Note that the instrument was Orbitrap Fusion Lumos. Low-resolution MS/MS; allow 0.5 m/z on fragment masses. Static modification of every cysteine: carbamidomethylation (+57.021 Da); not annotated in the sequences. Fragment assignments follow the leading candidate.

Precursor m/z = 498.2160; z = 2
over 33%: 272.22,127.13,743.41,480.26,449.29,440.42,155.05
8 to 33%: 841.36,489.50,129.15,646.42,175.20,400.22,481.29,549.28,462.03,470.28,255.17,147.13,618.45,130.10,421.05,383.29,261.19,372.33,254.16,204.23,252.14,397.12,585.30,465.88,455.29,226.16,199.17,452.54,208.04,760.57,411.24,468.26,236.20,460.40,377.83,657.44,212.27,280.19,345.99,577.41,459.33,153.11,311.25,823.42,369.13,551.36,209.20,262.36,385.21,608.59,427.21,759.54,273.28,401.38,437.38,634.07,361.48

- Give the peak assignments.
  a2 127.13; y1-H2O 129.15; y1 147.13; b2 155.05; y2 204.23; b3 252.14; p-H3PO4 2+ 449.29; y4 480.26; p-H2O 2+ 489.50; y5-H3PO4 549.28; y6-H3PO4 646.42; y7-H3PO4 743.41; y7 841.36

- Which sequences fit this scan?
  GPPPS(ph)FEGK, probability 0.99

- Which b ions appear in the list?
  b2 and b3.

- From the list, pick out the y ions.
  y1, y2, y4 and y7.